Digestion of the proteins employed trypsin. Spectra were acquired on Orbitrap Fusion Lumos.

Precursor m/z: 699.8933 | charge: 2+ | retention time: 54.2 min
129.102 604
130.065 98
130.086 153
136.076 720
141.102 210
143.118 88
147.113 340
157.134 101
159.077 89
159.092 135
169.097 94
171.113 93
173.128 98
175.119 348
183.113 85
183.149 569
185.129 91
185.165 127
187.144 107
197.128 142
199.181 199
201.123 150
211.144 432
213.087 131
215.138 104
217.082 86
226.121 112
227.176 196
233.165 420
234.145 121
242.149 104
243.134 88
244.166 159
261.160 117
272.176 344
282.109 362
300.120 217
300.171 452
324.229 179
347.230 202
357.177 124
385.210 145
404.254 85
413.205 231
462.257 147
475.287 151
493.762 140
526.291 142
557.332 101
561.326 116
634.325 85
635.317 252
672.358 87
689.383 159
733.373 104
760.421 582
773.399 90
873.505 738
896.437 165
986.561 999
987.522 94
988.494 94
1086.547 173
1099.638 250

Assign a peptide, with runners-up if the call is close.
#1 DSPIILAQVDSLK (confidence 90%)

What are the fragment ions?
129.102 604 y1-H2O
130.065 98 none
130.086 153 y1-NH3
136.076 720 none
141.102 210 none
143.118 88 none
147.113 340 y1
157.134 101 none
159.077 89 none
159.092 135 none
169.097 94 none
171.113 93 none
173.128 98 none
175.119 348 none
183.113 85 none
183.149 569 none
185.129 91 none
185.165 127 none
187.144 107 none
197.128 142 none
199.181 199 none
201.123 150 none
211.144 432 none
213.087 131 none
215.138 104 none
217.082 86 none
226.121 112 none
227.176 196 none
233.165 420 none
234.145 121 none
242.149 104 none
243.134 88 none
244.166 159 none
261.160 117 none
272.176 344 none
282.109 362 b3-H2O
300.120 217 b3
300.171 452 none
324.229 179 PII internal
347.230 202 y3
357.177 124 none
385.210 145 a4
404.254 85 none
413.205 231 b4
462.257 147 y4
475.287 151 none
493.762 140 none
526.291 142 b5
557.332 101 none
561.326 116 y5
634.325 85 none
635.317 252 none
672.358 87 y6-NH3
689.383 159 y6
733.373 104 none
760.421 582 y7
773.399 90 none
873.505 738 y8
896.437 165 none
986.561 999 none
987.522 94 none
988.494 94 none
1086.547 173 none
1099.638 250 none

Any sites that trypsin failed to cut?
No, none.